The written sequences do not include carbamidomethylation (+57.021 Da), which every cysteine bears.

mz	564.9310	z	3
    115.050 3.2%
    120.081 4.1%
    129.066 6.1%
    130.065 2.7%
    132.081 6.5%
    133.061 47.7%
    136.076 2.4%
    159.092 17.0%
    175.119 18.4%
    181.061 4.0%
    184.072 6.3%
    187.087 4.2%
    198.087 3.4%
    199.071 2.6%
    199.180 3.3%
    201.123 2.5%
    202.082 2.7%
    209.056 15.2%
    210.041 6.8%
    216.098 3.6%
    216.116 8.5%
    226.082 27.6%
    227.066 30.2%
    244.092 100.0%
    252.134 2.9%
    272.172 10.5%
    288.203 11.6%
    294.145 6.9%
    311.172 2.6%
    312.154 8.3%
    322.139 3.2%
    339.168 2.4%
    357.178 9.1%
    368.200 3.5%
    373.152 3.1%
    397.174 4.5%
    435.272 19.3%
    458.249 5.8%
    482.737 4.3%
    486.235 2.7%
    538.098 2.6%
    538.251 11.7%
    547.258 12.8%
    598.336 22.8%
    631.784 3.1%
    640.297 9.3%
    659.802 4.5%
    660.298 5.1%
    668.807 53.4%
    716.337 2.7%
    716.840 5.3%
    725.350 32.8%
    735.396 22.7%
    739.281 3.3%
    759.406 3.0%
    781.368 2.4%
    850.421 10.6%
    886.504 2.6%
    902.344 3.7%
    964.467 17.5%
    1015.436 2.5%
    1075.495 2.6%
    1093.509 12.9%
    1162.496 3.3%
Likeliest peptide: DQLGWENDHYFLR
ID confidence: high
Molecular formula: C77H105N21O23
Calculated mass: 1691.7692 Da
Precursor error: +1.2 ppm
Share of listed intensity explained: 72%
Backbone bonds with an ion: 11 of 12
Precursor neutral mass: 1691.771 Da
Order taken from the database: D1-Q2
Ion assignments:
244.092  b2
668.807  y10 2+
725.350  y11 2+
227.066  b2-NH3
226.082  b2-H2O
598.336  y4
735.396  y5
435.272  y3
175.119  y1
964.467  y7
159.092  W immonium
1093.509  y8
547.258  y8 2+
538.251  y8-H2O 2+
288.203  y2
850.421  y6
640.297  y9 2+
357.178  b3
716.840  y11-NH3 2+
660.298  y10-NH3 2+
659.802  y10-H2O 2+
397.174  b4-NH3
482.737  y7 2+
120.081  F immonium
216.098  a2
368.200  y5 2+
631.784  y9-NH3 2+
373.152  internal GWE
486.235  internal LGWE
1075.495  y8-H2O
339.168  b3-H2O
136.076  Y immonium

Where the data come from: Species of origin: Homo sapiens. The fragments were produced by HCD.